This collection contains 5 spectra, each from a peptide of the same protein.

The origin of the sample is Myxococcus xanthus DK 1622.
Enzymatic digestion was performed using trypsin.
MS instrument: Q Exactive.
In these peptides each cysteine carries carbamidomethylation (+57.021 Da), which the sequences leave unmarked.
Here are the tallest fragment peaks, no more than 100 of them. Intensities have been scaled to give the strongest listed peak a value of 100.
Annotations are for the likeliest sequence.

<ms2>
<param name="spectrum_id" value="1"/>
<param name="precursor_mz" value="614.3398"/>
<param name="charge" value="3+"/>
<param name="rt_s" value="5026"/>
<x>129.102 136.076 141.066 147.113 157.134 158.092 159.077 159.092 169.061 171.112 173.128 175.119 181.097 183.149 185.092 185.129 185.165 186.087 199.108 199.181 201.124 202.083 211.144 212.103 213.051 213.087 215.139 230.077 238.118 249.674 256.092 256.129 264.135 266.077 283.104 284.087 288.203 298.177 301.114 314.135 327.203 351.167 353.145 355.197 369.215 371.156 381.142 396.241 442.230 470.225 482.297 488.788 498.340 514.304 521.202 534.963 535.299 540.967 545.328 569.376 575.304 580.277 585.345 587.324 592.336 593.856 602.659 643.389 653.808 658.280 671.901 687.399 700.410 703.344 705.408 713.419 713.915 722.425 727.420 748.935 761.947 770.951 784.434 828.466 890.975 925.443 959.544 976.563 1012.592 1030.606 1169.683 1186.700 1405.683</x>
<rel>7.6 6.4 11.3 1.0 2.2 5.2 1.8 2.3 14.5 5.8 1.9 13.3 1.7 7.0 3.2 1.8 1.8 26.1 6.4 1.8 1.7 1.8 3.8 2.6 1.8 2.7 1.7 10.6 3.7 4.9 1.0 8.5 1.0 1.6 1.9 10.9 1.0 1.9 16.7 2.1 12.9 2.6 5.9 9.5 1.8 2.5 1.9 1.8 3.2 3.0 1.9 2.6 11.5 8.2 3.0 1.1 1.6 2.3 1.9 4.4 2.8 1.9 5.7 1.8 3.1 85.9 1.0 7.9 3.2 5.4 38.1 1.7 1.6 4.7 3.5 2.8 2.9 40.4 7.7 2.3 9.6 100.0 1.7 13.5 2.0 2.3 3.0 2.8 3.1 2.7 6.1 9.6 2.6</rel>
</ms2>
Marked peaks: y(1) = 175.119; y(5) = 592.336; y(6) = 705.408; y(9) = 976.563; y(9)^2+ = 488.788; y(10)^2+ = 545.328; y(11) = 1186.700; y(11)^2+ = 593.856; y(12)^2+ = 643.389; y(13)^2+ = 671.901; y(14)^2+ = 722.425; y(15)^2+ = 770.951; y(15)^3+ = 514.304; y(16)^2+ = 828.466; b(2) = 186.087; b(3) = 301.114; y(5)-NH3 = 575.304; y(9)-NH3 = 959.544; y(11)-NH3 = 1169.683; y(11)-NH3^2+ = 585.345; y(14)-H2O^2+ = 713.419; y(14)-NH3^2+ = 713.915; y(15)-H2O^2+ = 761.947; b(2)-NH3 = 169.061; b(3)-H2O = 283.104; b(3)-NH3 = 284.087; b(4)-NH3 = 381.142; a(2) = 158.092; internal TG-H2O = 141.066; internal AL-CO = 157.134; internal TG = 159.077; internal PT-CO = 171.112; internal IS-CO = 173.128; internal PT-H2O = 181.097; internal PI-CO = 183.149; internal DP-CO = 185.092; internal AL = 185.129; internal PT = 199.108; internal IS = 201.124; internal ND-CO = 202.083; internal PI = 211.144; internal DP = 213.087; internal ND = 230.077; internal PTG-H2O = 238.118; internal PTG = 256.129; internal PIS = 298.177; internal DPT = 314.135; internal PTGV = 355.197; internal PISA = 369.215; internal DPTG = 371.156; internal PISAL = 482.297
Assignment: ANDPTGVPISALIFGGRR (99%)

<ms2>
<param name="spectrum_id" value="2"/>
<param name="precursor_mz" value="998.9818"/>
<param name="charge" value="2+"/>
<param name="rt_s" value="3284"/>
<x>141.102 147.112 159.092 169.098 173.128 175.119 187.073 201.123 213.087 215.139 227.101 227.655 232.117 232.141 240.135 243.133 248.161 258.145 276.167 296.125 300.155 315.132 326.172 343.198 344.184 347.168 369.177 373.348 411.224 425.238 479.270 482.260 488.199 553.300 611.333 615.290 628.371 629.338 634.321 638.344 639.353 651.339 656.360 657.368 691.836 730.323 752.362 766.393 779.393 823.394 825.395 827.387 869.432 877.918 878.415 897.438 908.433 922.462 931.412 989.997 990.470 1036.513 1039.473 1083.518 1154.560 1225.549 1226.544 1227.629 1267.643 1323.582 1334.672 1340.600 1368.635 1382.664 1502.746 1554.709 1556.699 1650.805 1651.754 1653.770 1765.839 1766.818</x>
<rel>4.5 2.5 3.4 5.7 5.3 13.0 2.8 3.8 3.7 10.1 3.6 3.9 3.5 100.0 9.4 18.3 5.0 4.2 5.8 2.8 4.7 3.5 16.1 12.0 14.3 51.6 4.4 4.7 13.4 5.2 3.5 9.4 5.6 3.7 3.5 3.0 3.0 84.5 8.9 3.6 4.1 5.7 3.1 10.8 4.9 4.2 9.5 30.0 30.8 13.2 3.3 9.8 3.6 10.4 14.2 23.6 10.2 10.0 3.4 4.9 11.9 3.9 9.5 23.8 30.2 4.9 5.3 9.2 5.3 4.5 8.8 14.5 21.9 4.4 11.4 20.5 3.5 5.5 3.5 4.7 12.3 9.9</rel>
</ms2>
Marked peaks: y(1) = 175.119; y(2) = 232.141; y(3) = 347.168; y(6) = 629.338; y(7) = 766.393; y(8) = 897.438; y(9) = 1083.518; y(10) = 1154.560; y(11) = 1267.643; y(11)^2+ = 634.321; y(12) = 1382.664; y(12)^2+ = 691.836; y(14) = 1554.709; y(15) = 1653.770; y(15)^2+ = 827.387; y(16)^2+ = 877.918; b(2) = 243.133; b(3) = 344.184; b(6) = 615.290; b(7) = 730.323; b(12) = 1368.635; b(15) = 1650.805; b(16) = 1765.839; y(6)-H2O = 611.333; b(3)-H2O = 326.172; b(4)-H2O = 425.238; b(5)-H2O = 482.260; b(8)-H2O = 825.395; a(2) = 215.139; precursor-NH3^2+ = 990.470; internal TV-CO = 173.128; internal TV = 201.123; internal TVG-H2O = 240.135; internal TVG = 258.145; internal DIA = 300.155; imm(W) = 159.092; y(16)^2+ isotope = 878.415
Assignment: IETVGDDIAWMHPGKDGR (99%)
Another precursor seems to contribute: TDAGPTNNWMEPEAAYTK [z=2] - y(1) = 147.112; y(2) = 248.161; y(3) = 411.224; y(5) = 553.300; y(7) = 779.393; y(8) = 908.433; y(9) = 1039.473; y(10) = 1225.549

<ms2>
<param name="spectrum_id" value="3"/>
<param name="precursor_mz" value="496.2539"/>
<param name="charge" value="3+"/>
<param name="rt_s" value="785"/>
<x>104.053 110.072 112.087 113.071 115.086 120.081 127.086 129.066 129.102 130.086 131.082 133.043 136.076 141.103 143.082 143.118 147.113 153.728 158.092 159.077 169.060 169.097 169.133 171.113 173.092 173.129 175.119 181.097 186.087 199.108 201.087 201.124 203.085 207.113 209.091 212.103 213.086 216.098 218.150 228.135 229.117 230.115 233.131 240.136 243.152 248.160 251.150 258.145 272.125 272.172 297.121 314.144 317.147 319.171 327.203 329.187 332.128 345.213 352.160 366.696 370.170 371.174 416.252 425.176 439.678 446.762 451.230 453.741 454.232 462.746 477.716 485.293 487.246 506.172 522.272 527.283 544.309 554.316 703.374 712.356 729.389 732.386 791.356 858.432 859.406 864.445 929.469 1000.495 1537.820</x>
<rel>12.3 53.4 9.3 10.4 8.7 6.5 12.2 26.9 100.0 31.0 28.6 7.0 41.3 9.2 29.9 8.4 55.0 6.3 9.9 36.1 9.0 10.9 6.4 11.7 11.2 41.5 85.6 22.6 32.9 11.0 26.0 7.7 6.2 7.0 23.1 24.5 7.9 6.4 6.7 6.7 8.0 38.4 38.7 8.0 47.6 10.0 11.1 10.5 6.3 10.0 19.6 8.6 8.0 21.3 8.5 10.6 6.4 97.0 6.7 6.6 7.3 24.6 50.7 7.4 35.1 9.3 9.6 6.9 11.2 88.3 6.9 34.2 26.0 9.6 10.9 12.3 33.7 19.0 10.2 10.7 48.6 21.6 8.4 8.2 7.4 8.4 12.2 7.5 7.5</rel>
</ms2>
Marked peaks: y(1) = 147.113; y(2) = 248.160; y(3) = 345.213; y(4) = 416.252; y(5) = 544.309; y(7) = 729.389; y(8) = 858.432; y(9) = 929.469; b(2) = 159.077; b(5) = 487.246; y(1)-H2O = 129.102; y(1)-NH3 = 130.086; y(3)-H2O = 327.203; y(5)-NH3 = 527.283; y(7)-NH3 = 712.356; b(4)-H2O = 370.170; a(2) = 131.082; internal AAE = 272.125; internal GQQ = 314.144; internal STQ = 317.147
Assignment: ASTQVAAEGQQAPTK (99%)

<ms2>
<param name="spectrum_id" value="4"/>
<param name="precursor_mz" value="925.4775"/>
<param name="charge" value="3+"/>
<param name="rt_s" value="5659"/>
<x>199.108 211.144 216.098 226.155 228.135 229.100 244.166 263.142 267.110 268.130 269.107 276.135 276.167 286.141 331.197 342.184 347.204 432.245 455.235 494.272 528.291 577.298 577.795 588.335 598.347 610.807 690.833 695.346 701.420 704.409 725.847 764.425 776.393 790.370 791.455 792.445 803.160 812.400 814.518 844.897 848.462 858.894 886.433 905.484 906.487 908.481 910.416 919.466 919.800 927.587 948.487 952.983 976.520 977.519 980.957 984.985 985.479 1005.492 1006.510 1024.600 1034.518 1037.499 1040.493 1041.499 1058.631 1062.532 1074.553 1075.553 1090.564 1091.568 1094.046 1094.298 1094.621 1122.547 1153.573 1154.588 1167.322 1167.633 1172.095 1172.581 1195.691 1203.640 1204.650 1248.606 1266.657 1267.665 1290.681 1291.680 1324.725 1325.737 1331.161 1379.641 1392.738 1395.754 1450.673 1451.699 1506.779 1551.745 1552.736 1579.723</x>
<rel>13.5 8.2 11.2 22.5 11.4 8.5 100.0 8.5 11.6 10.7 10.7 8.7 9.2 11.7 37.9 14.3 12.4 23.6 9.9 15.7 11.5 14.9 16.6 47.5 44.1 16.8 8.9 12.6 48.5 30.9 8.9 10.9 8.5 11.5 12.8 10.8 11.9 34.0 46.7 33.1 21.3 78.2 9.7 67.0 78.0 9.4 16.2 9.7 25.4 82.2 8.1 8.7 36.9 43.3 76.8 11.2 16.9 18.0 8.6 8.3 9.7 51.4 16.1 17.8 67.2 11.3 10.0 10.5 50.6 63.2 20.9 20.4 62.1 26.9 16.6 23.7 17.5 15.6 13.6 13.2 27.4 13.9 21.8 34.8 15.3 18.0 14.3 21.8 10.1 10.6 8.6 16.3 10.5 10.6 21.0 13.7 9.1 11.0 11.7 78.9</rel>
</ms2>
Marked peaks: y(2) = 244.166; y(3) = 331.197; y(4) = 432.245; y(6) = 588.335; y(7) = 701.420; y(9) = 927.587; y(10) = 1058.631; y(11) = 1195.691; y(11)^2+ = 598.347; y(12) = 1324.725; y(13) = 1395.754; y(24)^2+ = 1331.161; b(9) = 1005.492; b(10) = 1062.532; b(11) = 1248.606; b(12) = 1379.641; b(13) = 1450.673; b(13)^2+ = 725.847; b(14) = 1579.723; b(14)^2+ = 790.370; b(15)^2+ = 858.894; b(17)^2+ = 980.957; b(18)^2+ = 1037.499; b(19)^2+ = 1094.046; b(20)^2+ = 1122.547; b(21)^2+ = 1172.095; y(2)-H2O = 226.155; precursor-H2O^3+ = 919.466; precursor-NH3^3+ = 919.800; internal EH = 267.110; internal TSP-H2O = 268.130; internal HM = 269.107; internal TSP = 286.141; y(12) isotope = 1325.737
Assignment: IGSYLGREEGWMAEHMLILGVTSPK (90%)

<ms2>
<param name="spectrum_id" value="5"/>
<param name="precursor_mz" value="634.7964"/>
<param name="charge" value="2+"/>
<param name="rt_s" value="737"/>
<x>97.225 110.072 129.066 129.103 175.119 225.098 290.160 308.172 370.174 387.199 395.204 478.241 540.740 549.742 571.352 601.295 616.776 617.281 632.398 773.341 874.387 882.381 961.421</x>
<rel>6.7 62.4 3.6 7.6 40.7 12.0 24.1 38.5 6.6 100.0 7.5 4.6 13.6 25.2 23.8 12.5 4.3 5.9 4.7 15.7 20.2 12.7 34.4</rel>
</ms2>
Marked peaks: y(1) = 175.119; y(3) = 387.199; y(5) = 601.295; y(7) = 773.341; y(8) = 874.387; y(9) = 961.421; y(10)^2+ = 549.742; b(3) = 308.172; b(4) = 395.204; y(3)-NH3 = 370.174; y(10)-H2O^2+ = 540.740; b(3)-H2O = 290.160; b(5)-H2O = 478.241; internal HS = 225.098; imm(H) = 110.072
Assignment: GLHSTGDVDPDR (99%)

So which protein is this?
Phosphoenolpyruvate carboxykinase [GTP] (pckG, Q1DCV2).

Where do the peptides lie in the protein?
ASTQVAAEGQQAPTK (2-16), GLHSTGDVDPDR (180-191), IGSYLGREEGWMAEHMLILGVTSPK (225-249), IETVGDDIAWMHPGKDGR (282-299), ANDPTGVPISALIFGGRR (395-412).

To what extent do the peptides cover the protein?
Residue count: 88 covered of 597 total (15%).